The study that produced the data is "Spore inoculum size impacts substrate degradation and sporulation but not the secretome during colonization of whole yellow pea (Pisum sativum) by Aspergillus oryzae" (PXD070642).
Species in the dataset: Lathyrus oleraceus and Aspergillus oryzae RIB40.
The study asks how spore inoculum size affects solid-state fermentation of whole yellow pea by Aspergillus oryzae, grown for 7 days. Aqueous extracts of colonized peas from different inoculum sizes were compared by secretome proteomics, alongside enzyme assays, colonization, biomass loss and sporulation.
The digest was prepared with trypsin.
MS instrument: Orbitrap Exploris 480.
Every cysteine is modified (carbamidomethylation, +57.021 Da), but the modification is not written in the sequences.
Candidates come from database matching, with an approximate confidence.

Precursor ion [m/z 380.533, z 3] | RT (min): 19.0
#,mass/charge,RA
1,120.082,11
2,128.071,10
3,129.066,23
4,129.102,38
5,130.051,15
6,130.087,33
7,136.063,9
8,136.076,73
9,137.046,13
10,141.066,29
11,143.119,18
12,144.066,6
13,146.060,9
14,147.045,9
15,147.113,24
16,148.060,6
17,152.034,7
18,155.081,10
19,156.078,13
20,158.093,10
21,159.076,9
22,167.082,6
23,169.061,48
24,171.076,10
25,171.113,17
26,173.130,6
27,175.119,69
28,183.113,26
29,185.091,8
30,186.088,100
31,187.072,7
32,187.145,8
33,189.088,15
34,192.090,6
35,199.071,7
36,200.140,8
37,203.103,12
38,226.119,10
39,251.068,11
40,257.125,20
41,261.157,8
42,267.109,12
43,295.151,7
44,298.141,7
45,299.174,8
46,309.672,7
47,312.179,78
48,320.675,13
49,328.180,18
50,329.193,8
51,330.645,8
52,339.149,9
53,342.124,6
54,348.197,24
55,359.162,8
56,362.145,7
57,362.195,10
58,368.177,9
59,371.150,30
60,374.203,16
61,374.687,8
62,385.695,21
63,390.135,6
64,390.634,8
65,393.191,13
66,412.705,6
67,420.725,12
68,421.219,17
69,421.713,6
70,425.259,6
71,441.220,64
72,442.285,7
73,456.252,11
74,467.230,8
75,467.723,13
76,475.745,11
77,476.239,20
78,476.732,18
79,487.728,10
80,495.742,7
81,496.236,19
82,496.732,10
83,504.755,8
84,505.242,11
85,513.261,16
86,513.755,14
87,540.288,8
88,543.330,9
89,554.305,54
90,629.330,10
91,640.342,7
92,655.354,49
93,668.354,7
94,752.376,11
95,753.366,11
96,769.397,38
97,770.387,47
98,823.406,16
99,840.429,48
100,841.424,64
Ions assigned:
| m/z | ion |
|---|---|
| 175.119 | y1 +R |
| 312.179 | y2 +H |
| 441.220 | y3 +E |
| 554.305 | y4 +L |
| 655.354 | y5 +T |
| 328.180 | y5²⁺ |
| 770.387 | y6 +N(+0.98) |
| 385.695 | y6²⁺ |
| 841.424 | y7 +A |
| 421.219 | y7²⁺ |
| 513.755 | y9²⁺ +GQ |
| 171.113 | b2 +IG |
| 299.174 | b3 +Q |
| 158.093 | y1-NH3 |
| 295.151 | y2-NH3 |
| 752.376 | y6-H2O |
| 753.366 | y6-NH3 |
| 823.406 | y7-H2O |
| 412.705 | y7-NH3²⁺ |
| 476.239 | y8-H2O²⁺ |
| 476.732 | y8-NH3²⁺ |
| 504.755 | y9-H2O²⁺ |
| 505.242 | y9-NH3²⁺ |
| 467.230 | b5-H2O |
| 143.119 | a2 |
| 257.125 | internal GQA |
Proposed sequence: IGQAN(+0.98)TLEHR [95%]
Molecular formula: C47H78N16O17; Theoretical neutral mass: 1138.5731 Da; Share of listed intensity explained: 38%; Bonds covered: 9 of 9; Protein match: inorganic diphosphatase (AO090005001436, Q2UQ07); Species: Aspergillus oryzae; Neutral mass: 1138.577 Da; Order not shown by the fragments: none